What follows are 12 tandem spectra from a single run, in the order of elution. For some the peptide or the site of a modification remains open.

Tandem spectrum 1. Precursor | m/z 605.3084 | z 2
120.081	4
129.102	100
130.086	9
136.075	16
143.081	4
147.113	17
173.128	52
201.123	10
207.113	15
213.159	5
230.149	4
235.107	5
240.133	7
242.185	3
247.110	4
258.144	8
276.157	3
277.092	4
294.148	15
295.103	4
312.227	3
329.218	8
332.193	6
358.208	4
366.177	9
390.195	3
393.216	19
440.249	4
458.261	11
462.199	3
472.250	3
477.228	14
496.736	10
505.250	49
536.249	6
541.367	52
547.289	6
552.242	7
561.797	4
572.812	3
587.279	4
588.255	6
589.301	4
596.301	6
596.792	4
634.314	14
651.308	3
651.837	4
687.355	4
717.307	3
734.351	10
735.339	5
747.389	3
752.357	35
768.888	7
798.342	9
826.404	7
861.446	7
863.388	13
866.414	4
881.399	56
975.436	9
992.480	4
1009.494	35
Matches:
- SLKEYQANQ(deam)K (98%)
Monoisotopic mass: 1208.6037 Da | Share of listed intensity explained: 59% | Precursor neutral mass: 1208.602 Da
Peak labels:
120.081	4	?
129.102	100	y1-H2O
130.086	9	y1-NH3
136.075	16	immonium Y
143.081	4	?
147.113	17	y1
173.128	52	a2
201.123	10	b2
207.113	15	?
213.159	5	?
230.149	4	?
235.107	5	?
240.133	7	?
242.185	3	internal LK
247.110	4	?
258.144	8	y2-H2O
276.157	3	y2
277.092	4	?
294.148	15	?
295.103	4	?
312.227	3	?
329.218	8	b3
332.193	6	?
358.208	4	?
366.177	9	?
390.195	3	y3
393.216	19	?
440.249	4	b4-H2O
458.261	11	b4
462.199	3	?
472.250	3	?
477.228	14	?
496.736	10	y8-NH3++
505.250	49	y8++
536.249	6	?
541.367	52	?
547.289	6	?
552.242	7	?
561.797	4	y9++
572.812	3	?
587.279	4	?
588.255	6	?
589.301	4	?
596.301	6	prec-H2O++
596.792	4	prec-NH3++
634.314	14	?
651.308	3	?
651.837	4	?
687.355	4	?
717.307	3	?
734.351	10	?
735.339	5	?
747.389	3	?
752.357	35	y6
768.888	7	?
798.342	9	?
826.404	7	?
861.446	7	?
863.388	13	y7-H2O
866.414	4	?
881.399	56	y7
975.436	9	?
992.480	4	?
1009.494	35	y8

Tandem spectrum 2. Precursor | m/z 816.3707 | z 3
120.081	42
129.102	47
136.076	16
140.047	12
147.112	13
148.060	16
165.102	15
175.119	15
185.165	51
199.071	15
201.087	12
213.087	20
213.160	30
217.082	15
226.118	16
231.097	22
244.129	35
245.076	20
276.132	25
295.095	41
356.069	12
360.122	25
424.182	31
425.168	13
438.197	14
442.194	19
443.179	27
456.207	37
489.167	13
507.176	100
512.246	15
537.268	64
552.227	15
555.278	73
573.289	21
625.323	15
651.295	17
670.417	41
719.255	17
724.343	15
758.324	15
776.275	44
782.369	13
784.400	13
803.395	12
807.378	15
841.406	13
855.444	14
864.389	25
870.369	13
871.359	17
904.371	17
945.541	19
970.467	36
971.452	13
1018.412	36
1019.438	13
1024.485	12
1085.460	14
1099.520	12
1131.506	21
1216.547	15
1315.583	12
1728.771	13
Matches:
- IVGPSSNSLDESELNKGPDPDM(ox)E selected as M+1 (99%)
Monoisotopic mass: 2445.0853 Da | Share of listed intensity explained: 33% | Precursor neutral mass: 2446.090 Da (M+1 peak)
Peak labels:
120.081	42	?
129.102	47	?
136.076	16	?
140.047	12	?
147.112	13	?
148.060	16	y1
165.102	15	?
175.119	15	?
185.165	51	a2
199.071	15	?
201.087	12	?
213.087	20	?
213.160	30	b2
217.082	15	?
226.118	16	?
231.097	22	y2-CH4SO
244.129	35	?
245.076	20	?
276.132	25	?
295.095	41	y2
356.069	12	?
360.122	25	internal PDM(ox)
424.182	31	?
425.168	13	internal PDPD
438.197	14	?
442.194	19	?
443.179	27	y4-CH4SO
456.207	37	?
489.167	13	y4-H2O
507.176	100	y4
512.246	15	?
537.268	64	?
552.227	15	?
555.278	73	?
573.289	21	?
625.323	15	?
651.295	17	?
670.417	41	?
719.255	17	y6
724.343	15	?
758.324	15	?
776.275	44	y7
782.369	13	?
784.400	13	?
803.395	12	?
807.378	15	?
841.406	13	?
855.444	14	?
864.389	25	?
870.369	13	?
871.359	17	?
904.371	17	y8
945.541	19	?
970.467	36	?
971.452	13	?
1018.412	36	y9
1019.438	13	?
1024.485	12	?
1085.460	14	?
1099.520	12	b11
1131.506	21	y10
1216.547	15	?
1315.583	12	?
1728.771	13	?

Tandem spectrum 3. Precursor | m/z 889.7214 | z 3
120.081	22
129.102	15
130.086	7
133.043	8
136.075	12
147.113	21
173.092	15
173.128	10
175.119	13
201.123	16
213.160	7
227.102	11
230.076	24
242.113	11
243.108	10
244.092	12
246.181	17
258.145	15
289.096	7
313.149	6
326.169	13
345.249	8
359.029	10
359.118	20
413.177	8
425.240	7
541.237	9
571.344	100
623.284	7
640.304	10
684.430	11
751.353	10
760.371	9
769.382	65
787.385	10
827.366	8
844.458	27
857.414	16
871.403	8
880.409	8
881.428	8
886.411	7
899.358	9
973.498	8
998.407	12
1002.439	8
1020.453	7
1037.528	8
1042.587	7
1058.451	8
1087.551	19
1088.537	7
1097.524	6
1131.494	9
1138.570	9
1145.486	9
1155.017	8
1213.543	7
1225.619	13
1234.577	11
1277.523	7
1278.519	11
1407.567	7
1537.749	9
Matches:
- NDEP(ox)QGNQVFC(cam)QM(ox)NEC(cam)IPEVVK (70%)
Precursor neutral mass: 2666.142 Da
Peak labels:
120.081	22	immonium F
129.102	15	y1-H2O
130.086	7	y1-NH3
133.043	8	immonium C(cam)
136.075	12	?
147.113	21	y1
173.092	15	?
173.128	10	y3++
175.119	13	?
201.123	16	?
213.160	7	?
227.102	11	internal PE
230.076	24	b2
242.113	11	internal P(ox)Q
243.108	10	internal NQ
244.092	12	internal NE
246.181	17	y2
258.145	15	?
289.096	7	internal C(cam)Q
313.149	6	?
326.169	13	internal PEV
345.249	8	y3
359.029	10	?
359.118	20	b3
413.177	8	internal P(ox)QGN
425.240	7	internal PEVV
541.237	9	internal P(ox)QGNQ
571.344	100	y5
623.284	7	?
640.304	10	internal P(ox)QGNQV
684.430	11	y6
751.353	10	?
760.371	9	?
769.382	65	?
787.385	10	?
827.366	8	?
844.458	27	y7
857.414	16	?
871.403	8	?
880.409	8	?
881.428	8	?
886.411	7	?
899.358	9	b8
973.498	8	y8
998.407	12	b9
1002.439	8	?
1020.453	7	?
1037.528	8	?
1042.587	7	?
1058.451	8	?
1087.551	19	y9
1088.537	7	?
1097.524	6	?
1131.494	9	?
1138.570	9	?
1145.486	9	b10
1155.017	8	y19++
1213.543	7	?
1225.619	13	?
1234.577	11	y10
1277.523	7	?
1278.519	11	?
1407.567	7	?
1537.749	9	?

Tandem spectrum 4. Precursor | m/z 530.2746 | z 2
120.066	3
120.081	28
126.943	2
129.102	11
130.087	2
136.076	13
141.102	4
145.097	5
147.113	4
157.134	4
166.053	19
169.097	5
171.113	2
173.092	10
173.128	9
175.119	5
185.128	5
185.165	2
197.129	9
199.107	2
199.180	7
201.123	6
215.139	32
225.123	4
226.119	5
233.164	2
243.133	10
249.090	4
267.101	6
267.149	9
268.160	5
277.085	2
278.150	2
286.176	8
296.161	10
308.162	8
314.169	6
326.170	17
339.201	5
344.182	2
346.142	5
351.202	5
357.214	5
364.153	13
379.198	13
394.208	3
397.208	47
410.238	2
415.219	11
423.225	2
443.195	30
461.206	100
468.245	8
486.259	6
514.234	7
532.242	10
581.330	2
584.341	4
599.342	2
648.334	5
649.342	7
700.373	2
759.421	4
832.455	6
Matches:
- EITALAPPTM(ox) (99%)
Monoisotopic mass: 1058.5318 Da | Share of listed intensity explained: 66% | Precursor neutral mass: 1058.535 Da
Peak labels:
120.066	3	?
120.081	28	?
126.943	2	?
129.102	11	?
130.087	2	?
136.076	13	?
141.102	4	internal AP-CO
145.097	5	internal TA-CO
147.113	4	?
157.134	4	internal AL-CO
166.053	19	y1
169.097	5	internal AP
171.113	2	internal PT-CO
173.092	10	internal TA
173.128	9	?
175.119	5	?
185.128	5	internal AL
185.165	2	?
197.129	9	?
199.107	2	internal PT
199.180	7	?
201.123	6	?
215.139	32	a2
225.123	4	b2-H2O
226.119	5	?
233.164	2	?
243.133	10	b2
249.090	4	y2-H2O
267.101	6	y2
267.149	9	?
268.160	5	?
277.085	2	?
278.150	2	internal PPT-H2O
286.176	8	internal ITA
296.161	10	internal PPT
308.162	8	?
314.169	6	?
326.170	17	b3-H2O
339.201	5	?
344.182	2	b3
346.142	5	y3-H2O
351.202	5	?
357.214	5	internal TALA
364.153	13	y3
379.198	13	?
394.208	3	?
397.208	47	b4-H2O
410.238	2	?
415.219	11	b4
423.225	2	?
443.195	30	y4-H2O
461.206	100	y4
468.245	8	y5-CH4SO
486.259	6	?
514.234	7	y5-H2O
532.242	10	y5
581.330	2	b6-H2O
584.341	4	?
599.342	2	b6
648.334	5	?
649.342	7	?
700.373	2	?
759.421	4	?
832.455	6	?

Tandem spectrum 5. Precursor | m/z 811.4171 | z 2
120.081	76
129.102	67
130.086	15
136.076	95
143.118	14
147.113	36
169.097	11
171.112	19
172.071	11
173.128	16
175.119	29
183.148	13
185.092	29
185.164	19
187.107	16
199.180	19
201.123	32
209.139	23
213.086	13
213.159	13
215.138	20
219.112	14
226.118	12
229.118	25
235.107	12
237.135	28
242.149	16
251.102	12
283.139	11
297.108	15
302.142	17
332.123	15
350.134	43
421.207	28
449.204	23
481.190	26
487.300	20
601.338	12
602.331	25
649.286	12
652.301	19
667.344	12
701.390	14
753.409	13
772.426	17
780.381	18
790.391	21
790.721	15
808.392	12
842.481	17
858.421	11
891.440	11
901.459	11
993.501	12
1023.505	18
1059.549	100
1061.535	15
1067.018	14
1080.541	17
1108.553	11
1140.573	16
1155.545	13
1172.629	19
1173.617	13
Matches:
- FSDVLPANFASEPVK selected as M+1 (85%)
Monoisotopic mass: 1619.8195 Da | Share of listed intensity explained: 32% | Precursor neutral mass: 1620.820 Da (M+1 peak)
Peak labels:
120.081	76	immonium F
129.102	67	y1-H2O
130.086	15	y1-NH3
136.076	95	?
143.118	14	?
147.113	36	y1
169.097	11	?
171.112	19	?
172.071	11	?
173.128	16	?
175.119	29	?
183.148	13	?
185.092	29	?
185.164	19	?
187.107	16	?
199.180	19	?
201.123	32	?
209.139	23	?
213.086	13	?
213.159	13	?
215.138	20	?
219.112	14	?
226.118	12	?
229.118	25	?
235.107	12	b2
237.135	28	?
242.149	16	?
251.102	12	?
283.139	11	internal PAN
297.108	15	?
302.142	17	?
332.123	15	b3-H2O
350.134	43	b3
421.207	28	a4
449.204	23	b4
481.190	26	?
487.300	20	?
601.338	12	?
602.331	25	?
649.286	12	?
652.301	19	?
667.344	12	?
701.390	14	?
753.409	13	?
772.426	17	?
780.381	18	?
790.391	21	?
790.721	15	?
808.392	12	?
842.481	17	?
858.421	11	?
891.440	11	?
901.459	11	?
993.501	12	?
1023.505	18	?
1059.549	100	y10
1061.535	15	?
1067.018	14	?
1080.541	17	?
1108.553	11	?
1140.573	16	?
1155.545	13	?
1172.629	19	y11
1173.617	13	?

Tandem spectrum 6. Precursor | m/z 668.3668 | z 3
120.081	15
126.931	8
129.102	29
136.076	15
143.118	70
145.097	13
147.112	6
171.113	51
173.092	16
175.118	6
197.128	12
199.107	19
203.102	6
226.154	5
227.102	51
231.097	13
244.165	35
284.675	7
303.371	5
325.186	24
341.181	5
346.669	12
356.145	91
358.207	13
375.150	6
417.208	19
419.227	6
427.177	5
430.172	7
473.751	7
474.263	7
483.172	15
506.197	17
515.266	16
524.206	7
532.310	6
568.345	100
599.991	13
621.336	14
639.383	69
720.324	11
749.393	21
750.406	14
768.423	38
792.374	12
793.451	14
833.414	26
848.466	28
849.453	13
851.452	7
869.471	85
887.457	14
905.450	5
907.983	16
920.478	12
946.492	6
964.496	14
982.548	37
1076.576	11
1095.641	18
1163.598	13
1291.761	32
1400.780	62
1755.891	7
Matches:
- AVMDELKRIIEDSEILK selected as M+1 (45%)
Precursor neutral mass: 2002.079 Da (M+1 peak)
Peak labels:
120.081	15	?
126.931	8	?
129.102	29	y1-H2O
136.076	15	?
143.118	70	a2
145.097	13	?
147.112	6	y1
171.113	51	b2
173.092	16	?
175.118	6	?
197.128	12	?
199.107	19	?
203.102	6	?
226.154	5	?
227.102	51	?
231.097	13	?
244.165	35	?
284.675	7	?
303.371	5	?
325.186	24	?
341.181	5	?
346.669	12	?
356.145	91	?
358.207	13	?
375.150	6	?
417.208	19	y7++
419.227	6	?
427.177	5	?
430.172	7	?
473.751	7	y8++
474.263	7	?
483.172	15	?
506.197	17	?
515.266	16	?
524.206	7	?
532.310	6	?
568.345	100	?
599.991	13	?
621.336	14	?
639.383	69	?
720.324	11	?
749.393	21	?
750.406	14	?
768.423	38	?
792.374	12	?
793.451	14	y13++
833.414	26	y7
848.466	28	?
849.453	13	?
851.452	7	?
869.471	85	?
887.457	14	?
905.450	5	?
907.983	16	y15-NH3++
920.478	12	?
946.492	6	y8
964.496	14	?
982.548	37	?
1076.576	11	?
1095.641	18	?
1163.598	13	?
1291.761	32	?
1400.780	62	?
1755.891	7	?

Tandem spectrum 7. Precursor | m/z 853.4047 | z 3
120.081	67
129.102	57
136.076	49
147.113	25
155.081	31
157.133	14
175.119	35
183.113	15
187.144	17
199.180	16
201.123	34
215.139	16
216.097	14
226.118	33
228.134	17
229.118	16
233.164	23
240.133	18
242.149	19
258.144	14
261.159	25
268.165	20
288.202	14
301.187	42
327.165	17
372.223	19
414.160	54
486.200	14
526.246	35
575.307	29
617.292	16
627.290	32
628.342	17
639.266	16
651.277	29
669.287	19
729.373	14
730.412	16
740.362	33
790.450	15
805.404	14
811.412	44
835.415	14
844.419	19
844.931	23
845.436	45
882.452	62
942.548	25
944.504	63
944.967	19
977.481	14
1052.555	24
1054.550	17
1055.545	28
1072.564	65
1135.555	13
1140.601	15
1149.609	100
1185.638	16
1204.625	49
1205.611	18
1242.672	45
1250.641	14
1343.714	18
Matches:
- GSLYTM(ox)PGSGDPQTPGIAALTGMYR selected as M+1 (85%)
Monoisotopic mass: 2556.1989 Da | Share of listed intensity explained: 36% | Precursor neutral mass: 2557.192 Da (M+1 peak)
Peak labels:
120.081	67	?
129.102	57	?
136.076	49	immonium Y
147.113	25	?
155.081	31	?
157.133	14	?
175.119	35	y1
183.113	15	?
187.144	17	?
199.180	16	?
201.123	34	?
215.139	16	?
216.097	14	?
226.118	33	?
228.134	17	?
229.118	16	?
233.164	23	?
240.133	18	b3-H2O
242.149	19	internal GIA
258.144	14	b3
261.159	25	?
268.165	20	internal PGI
288.202	14	?
301.187	42	?
327.165	17	internal PQT
372.223	19	?
414.160	54	internal PGSGD
486.200	14	?
526.246	35	y4
575.307	29	y11++
617.292	16	?
627.290	32	y5
628.342	17	?
639.266	16	?
651.277	29	b6-H2O
669.287	19	b6
729.373	14	y14-H2O++
730.412	16	?
740.362	33	?
790.450	15	?
805.404	14	?
811.412	44	y7
835.415	14	?
844.419	19	?
844.931	23	?
845.436	45	?
882.452	62	y8
942.548	25	?
944.504	63	?
944.967	19	y19++
977.481	14	?
1052.555	24	y10
1054.550	17	?
1055.545	28	?
1072.564	65	?
1135.555	13	?
1140.601	15	?
1149.609	100	y11
1185.638	16	?
1204.625	49	?
1205.611	18	?
1242.672	45	?
1250.641	14	y12
1343.714	18	?

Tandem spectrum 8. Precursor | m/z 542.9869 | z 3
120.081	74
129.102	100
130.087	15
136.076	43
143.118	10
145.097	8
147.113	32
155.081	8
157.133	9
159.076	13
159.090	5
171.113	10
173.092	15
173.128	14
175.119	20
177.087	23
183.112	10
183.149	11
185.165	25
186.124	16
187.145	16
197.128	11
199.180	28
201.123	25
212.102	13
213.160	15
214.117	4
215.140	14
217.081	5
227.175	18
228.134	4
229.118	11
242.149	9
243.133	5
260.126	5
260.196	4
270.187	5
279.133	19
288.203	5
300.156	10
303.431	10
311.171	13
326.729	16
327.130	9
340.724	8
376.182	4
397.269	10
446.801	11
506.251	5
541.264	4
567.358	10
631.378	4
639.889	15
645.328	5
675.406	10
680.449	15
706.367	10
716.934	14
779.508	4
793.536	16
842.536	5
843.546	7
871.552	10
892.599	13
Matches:
- KKPNVLLVLTDGATAS (99%)
Monoisotopic mass: 1625.9352 Da | Share of listed intensity explained: 31% | Precursor neutral mass: 1625.939 Da
Peak labels:
120.081	74	?
129.102	100	b2++
130.087	15	?
136.076	43	?
143.118	10	?
145.097	8	?
147.113	32	?
155.081	8	?
157.133	9	?
159.076	13	y2-H2O
159.090	5	?
171.113	10	?
173.092	15	?
173.128	14	?
175.119	20	?
177.087	23	y2
183.112	10	?
183.149	11	?
185.165	25	?
186.124	16	?
187.145	16	?
197.128	11	?
199.180	28	?
201.123	25	?
212.102	13	?
213.160	15	?
214.117	4	?
215.140	14	?
217.081	5	?
227.175	18	?
228.134	4	?
229.118	11	?
242.149	9	?
243.133	5	?
260.126	5	y3-H2O
260.196	4	?
270.187	5	?
279.133	19	?
288.203	5	?
300.156	10	?
303.431	10	?
311.171	13	internal PNV
326.729	16	?
327.130	9	?
340.724	8	b6++
376.182	4	?
397.269	10	b7++
446.801	11	b8++
506.251	5	?
541.264	4	?
567.358	10	b5
631.378	4	b12-NH3++
639.889	15	b12++
645.328	5	?
675.406	10	b13++
680.449	15	b6
706.367	10	?
716.934	14	b14-H2O++
779.508	4	?
793.536	16	b7
842.536	5	?
843.546	7	?
871.552	10	?
892.599	13	b8

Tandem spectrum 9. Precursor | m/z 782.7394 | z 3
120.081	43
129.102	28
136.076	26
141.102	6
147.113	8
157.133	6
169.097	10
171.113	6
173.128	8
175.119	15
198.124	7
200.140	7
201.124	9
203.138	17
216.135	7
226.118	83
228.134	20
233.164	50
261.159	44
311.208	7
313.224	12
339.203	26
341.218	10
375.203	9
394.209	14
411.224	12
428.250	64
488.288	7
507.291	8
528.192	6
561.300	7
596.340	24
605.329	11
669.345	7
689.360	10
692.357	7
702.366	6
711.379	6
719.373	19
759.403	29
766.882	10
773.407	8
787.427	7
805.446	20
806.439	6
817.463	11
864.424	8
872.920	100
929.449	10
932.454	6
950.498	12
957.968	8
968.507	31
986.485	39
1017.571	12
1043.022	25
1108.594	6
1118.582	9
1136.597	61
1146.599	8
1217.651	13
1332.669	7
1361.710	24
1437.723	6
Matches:
- IFIGGLPDEADAESIKQSLADR selected as M+1 (99%)
Monoisotopic mass: 2344.1911 Da | Share of listed intensity explained: 42% | Precursor neutral mass: 2345.196 Da (M+1 peak)
Peak labels:
120.081	43	immonium F
129.102	28	?
136.076	26	?
141.102	6	?
147.113	8	?
157.133	6	?
169.097	10	?
171.113	6	?
173.128	8	?
175.119	15	y1
198.124	7	?
200.140	7	?
201.124	9	?
203.138	17	?
216.135	7	?
226.118	83	?
228.134	20	internal IGG
233.164	50	a2
261.159	44	b2
311.208	7	?
313.224	12	?
339.203	26	?
341.218	10	internal IGGL
375.203	9	internal FIGG
394.209	14	?
411.224	12	?
428.250	64	?
488.288	7	b5
507.291	8	?
528.192	6	internal PDEAD
561.300	7	y5
596.340	24	?
605.329	11	?
669.345	7	?
689.360	10	y6
692.357	7	?
702.366	6	y13++
711.379	6	?
719.373	19	?
759.403	29	?
766.882	10	y14++
773.407	8	?
787.427	7	?
805.446	20	?
806.439	6	?
817.463	11	y7
864.424	8	y16-NH3++
872.920	100	y16++
929.449	10	y17++
932.454	6	?
950.498	12	?
957.968	8	y18++
968.507	31	?
986.485	39	y19++
1017.571	12	y9
1043.022	25	y20++
1108.594	6	?
1118.582	9	?
1136.597	61	?
1146.599	8	y10
1217.651	13	y11
1332.669	7	y12
1361.710	24	?
1437.723	6	?

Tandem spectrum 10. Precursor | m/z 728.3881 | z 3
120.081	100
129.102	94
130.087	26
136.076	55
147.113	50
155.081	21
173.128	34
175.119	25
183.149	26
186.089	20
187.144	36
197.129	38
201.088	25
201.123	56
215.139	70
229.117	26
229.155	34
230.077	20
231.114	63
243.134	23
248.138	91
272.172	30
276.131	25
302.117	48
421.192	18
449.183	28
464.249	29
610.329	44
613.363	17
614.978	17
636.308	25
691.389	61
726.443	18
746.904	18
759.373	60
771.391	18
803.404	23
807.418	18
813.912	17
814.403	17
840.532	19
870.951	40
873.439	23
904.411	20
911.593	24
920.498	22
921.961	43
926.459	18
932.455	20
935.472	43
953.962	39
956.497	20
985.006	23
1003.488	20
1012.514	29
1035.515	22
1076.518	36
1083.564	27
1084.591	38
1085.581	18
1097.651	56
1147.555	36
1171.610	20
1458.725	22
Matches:
- ITVETEEPISPDDVRELLK (99%)
Monoisotopic mass: 2182.1369 Da | Share of listed intensity explained: 31% | Precursor neutral mass: 2182.142 Da
Peak labels:
120.081	100	?
129.102	94	y1-H2O
130.087	26	y1-NH3
136.076	55	?
147.113	50	y1
155.081	21	?
173.128	34	?
175.119	25	?
183.149	26	?
186.089	20	?
187.144	36	y3++
197.129	38	b2-H2O
201.088	25	?
201.123	56	?
215.139	70	b2
229.117	26	?
229.155	34	?
230.077	20	?
231.114	63	?
243.134	23	?
248.138	91	?
272.172	30	?
276.131	25	?
302.117	48	?
421.192	18	?
449.183	28	?
464.249	29	?
610.329	44	?
613.363	17	?
614.978	17	?
636.308	25	?
691.389	61	y12++
726.443	18	?
746.904	18	y13-H2O++
759.373	60	?
771.391	18	?
803.404	23	?
807.418	18	?
813.912	17	?
814.403	17	?
840.532	19	?
870.951	40	y15++
873.439	23	?
904.411	20	?
911.593	24	?
920.498	22	?
921.961	43	?
926.459	18	y16-H2O++
932.455	20	?
935.472	43	y16++
953.962	39	b17-NH3++
956.497	20	?
985.006	23	y17++
1003.488	20	?
1012.514	29	b9
1035.515	22	y18++
1076.518	36	?
1083.564	27	?
1084.591	38	y9
1085.581	18	?
1097.651	56	?
1147.555	36	?
1171.610	20	y10
1458.725	22	?

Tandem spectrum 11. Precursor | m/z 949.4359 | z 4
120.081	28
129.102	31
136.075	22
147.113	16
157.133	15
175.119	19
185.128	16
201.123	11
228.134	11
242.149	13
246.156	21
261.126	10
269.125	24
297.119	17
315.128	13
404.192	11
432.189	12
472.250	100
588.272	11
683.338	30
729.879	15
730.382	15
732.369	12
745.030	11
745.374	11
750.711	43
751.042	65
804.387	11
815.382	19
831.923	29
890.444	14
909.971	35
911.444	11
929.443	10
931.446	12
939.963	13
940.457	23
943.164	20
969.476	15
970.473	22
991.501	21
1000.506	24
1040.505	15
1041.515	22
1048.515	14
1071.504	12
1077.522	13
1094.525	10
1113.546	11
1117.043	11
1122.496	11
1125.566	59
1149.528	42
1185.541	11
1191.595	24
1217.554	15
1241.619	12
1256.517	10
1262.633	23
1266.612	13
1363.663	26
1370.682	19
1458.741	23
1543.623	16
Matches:
- EGQFSM(ox)KDSTETGEPGNYGVGFPTFLGKVEDPEAR selected as M+2 (65%)
- EGQFSM(ox)KDSTETGEPGN(deam)YGVGFPTFLGKVEDPEAR selected as M+1 (25%)
Either deamidation, or the instrument picked a heavier isotope.
Precursor neutral mass: 3793.714 Da (M+2 peak)
Peak labels, assuming the first:
120.081	28	immonium F
129.102	31	?
136.075	22	immonium Y
147.113	16	?
157.133	15	?
175.119	19	y1
185.128	16	?
201.123	11	?
228.134	11	?
242.149	13	?
246.156	21	y2
261.126	10	?
269.125	24	internal PGN
297.119	17	b3-H2O
315.128	13	b3
404.192	11	?
432.189	12	internal PGNY
472.250	100	y4
588.272	11	internal PGNYGV
683.338	30	?
729.879	15	y13++
730.382	15	y13++ M+1
732.369	12	?
745.030	11	?
745.374	11	?
750.711	43	y21+++
751.042	65	y21+++ M+1
804.387	11	?
815.382	19	y7
831.923	29	y15++
890.444	14	?
909.971	35	y17++
911.444	11	?
929.443	10	?
931.446	12	?
939.963	13	?
940.457	23	?
943.164	20	?
969.476	15	?
970.473	22	?
991.501	21	y18++
1000.506	24	y9
1040.505	15	?
1041.515	22	?
1048.515	14	y19++
1071.504	12	?
1077.522	13	?
1094.525	10	?
1113.546	11	?
1117.043	11	y21-NH3++
1122.496	11	?
1125.566	59	y21++
1149.528	42	?
1185.541	11	?
1191.595	24	?
1217.554	15	?
1241.619	12	?
1256.517	10	b11
1262.633	23	?
1266.612	13	?
1363.663	26	?
1370.682	19	?
1458.741	23	y13
1543.623	16	b14

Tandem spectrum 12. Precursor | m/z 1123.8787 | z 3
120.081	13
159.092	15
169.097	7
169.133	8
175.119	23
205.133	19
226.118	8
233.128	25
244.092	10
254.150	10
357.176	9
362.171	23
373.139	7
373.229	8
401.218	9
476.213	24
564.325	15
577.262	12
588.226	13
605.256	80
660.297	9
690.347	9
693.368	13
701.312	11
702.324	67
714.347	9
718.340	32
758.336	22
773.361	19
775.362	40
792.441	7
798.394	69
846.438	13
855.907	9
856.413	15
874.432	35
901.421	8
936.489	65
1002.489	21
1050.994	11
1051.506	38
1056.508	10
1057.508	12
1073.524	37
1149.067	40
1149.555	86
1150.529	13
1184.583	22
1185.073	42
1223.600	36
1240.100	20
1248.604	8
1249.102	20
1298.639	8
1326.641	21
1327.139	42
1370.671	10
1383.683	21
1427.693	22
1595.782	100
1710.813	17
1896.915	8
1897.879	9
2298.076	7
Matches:
- AFE(me)NELGVQAPVGFWDPAGFTADGSVENFKR (50%)
Precursor neutral mass: 3368.614 Da
Peak labels:
120.081	13	immonium F
159.092	15	immonium W
169.097	7	internal AP
169.133	8	?
175.119	23	y1
205.133	19	?
226.118	8	internal PAG
233.128	25	?
244.092	10	internal NE
254.150	10	internal PVG
357.176	9	internal NEL
362.171	23	b3
373.139	7	?
373.229	8	?
401.218	9	internal PVGF
476.213	24	b4
564.325	15	y4
577.262	12	a5
588.226	13	b5-NH3
605.256	80	b5
660.297	9	?
690.347	9	a6
693.368	13	y5
701.312	11	b6-NH3
702.324	67	internal PVGFWD
714.347	9	y13++
718.340	32	b6
758.336	22	b7-NH3
773.361	19	?
775.362	40	b7
792.441	7	y6
798.394	69	y15++
846.438	13	a8
855.907	9	y16++
856.413	15	b8-H2O
874.432	35	b8
901.421	8	?
936.489	65	y8
1002.489	21	b9
1050.994	11	y19++
1051.506	38	?
1056.508	10	b10-NH3
1057.508	12	b10-NH3 M+1
1073.524	37	b10
1149.067	40	?
1149.555	86	?
1150.529	13	?
1184.583	22	?
1185.073	42	?
1223.600	36	y11
1240.100	20	?
1248.604	8	y23++
1249.102	20	y23++ M+1
1298.639	8	?
1326.641	21	y25++
1327.139	42	y25++ M+1
1370.671	10	y12
1383.683	21	?
1427.693	22	y13
1595.782	100	y15
1710.813	17	y16
1896.915	8	?
1897.879	9	?
2298.076	7	?

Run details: Proteins were cut into peptides with trypsin. Fragmentation by HCD.